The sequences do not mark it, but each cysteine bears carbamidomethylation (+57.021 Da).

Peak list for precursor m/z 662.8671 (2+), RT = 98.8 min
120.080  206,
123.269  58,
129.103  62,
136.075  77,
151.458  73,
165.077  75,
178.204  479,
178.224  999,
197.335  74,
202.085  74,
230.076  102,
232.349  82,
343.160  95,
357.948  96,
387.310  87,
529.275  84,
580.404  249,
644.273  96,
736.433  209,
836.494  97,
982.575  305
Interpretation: NDIFVFLLSTR
Match confidence: 0.90
PTMs: none
Formula: C62H97N15O17
Theoretical neutral mass: 1323.7187 Da
Precursor mass error: +0.7 ppm
Explained intensity: 27%
Backbone bonds with an ion: 3 of 10
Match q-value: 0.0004
Protein: Chromatin-remodeling ATPase INO80 (INO80, Q9ULG1)
Residues: 1167-1177
Organism: Homo sapiens
Stretches of unproven order: N1-D2, F4-V5, F6-R11
Ion assignments: 120.080 [imm. F], 202.085 [a2], 230.076 [b2], 343.160 [b3], 736.433 [y6], 982.575 [y8]

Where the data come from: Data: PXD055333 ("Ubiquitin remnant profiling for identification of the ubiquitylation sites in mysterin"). Organism: Homo sapiens. The sample: strain: HEK293T; material: cells; genotype: mysterin RING finger mutant (H4014N) overexpression; extract: K-ε-GG ubiquitin remnant peptide enrichment. The protease used was trypsin. Instrument = Orbitrap Fusion Lumos; fragmentation = HCD.